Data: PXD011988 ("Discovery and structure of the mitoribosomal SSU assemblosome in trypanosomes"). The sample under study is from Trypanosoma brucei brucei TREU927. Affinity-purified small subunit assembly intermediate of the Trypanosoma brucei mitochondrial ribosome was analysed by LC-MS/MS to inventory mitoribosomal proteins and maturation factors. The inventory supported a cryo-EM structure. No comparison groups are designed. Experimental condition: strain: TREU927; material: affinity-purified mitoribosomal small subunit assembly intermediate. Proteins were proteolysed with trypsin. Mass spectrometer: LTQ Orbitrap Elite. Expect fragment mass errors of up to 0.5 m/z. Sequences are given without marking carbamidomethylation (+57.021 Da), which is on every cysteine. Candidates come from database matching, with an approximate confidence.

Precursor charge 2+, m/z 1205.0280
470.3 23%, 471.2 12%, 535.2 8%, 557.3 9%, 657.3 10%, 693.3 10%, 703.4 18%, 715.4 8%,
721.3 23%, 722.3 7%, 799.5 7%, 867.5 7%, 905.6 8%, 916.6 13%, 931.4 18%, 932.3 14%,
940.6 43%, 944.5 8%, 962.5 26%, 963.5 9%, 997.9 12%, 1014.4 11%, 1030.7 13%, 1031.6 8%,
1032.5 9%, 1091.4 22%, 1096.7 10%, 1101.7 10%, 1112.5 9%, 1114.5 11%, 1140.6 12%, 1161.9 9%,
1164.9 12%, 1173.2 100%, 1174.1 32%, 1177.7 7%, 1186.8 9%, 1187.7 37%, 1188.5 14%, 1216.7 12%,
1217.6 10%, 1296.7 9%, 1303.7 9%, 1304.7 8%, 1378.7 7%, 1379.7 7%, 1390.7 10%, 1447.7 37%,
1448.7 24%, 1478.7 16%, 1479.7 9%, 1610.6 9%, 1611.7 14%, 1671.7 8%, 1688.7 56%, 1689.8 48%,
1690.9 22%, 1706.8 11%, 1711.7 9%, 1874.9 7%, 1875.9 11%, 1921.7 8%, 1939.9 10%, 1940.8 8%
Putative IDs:
1. SM(+15.99)YHWPITGDNWSDLNEAEK | 90%
Modified residues: oxidation on M2; Theoretical neutral mass: 2408.0379 Da; Precursor error: +1.5 ppm; Bonds covered: 6 of 19; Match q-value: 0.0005; Taxon: Trypanosoma brucei
Assignments:
1688.7  y15
1689.8  y15 isotope
721.3  b5
1091.4  y9
703.4  y6
931.4  b7
1478.7  y13
1014.4  b8-H2O
1706.8  b14
693.3  a5
1032.5  b8
1479.7  y13 isotope
1671.7  y15-NH3
535.2  b4
1874.9  y16
722.3  b5 isotope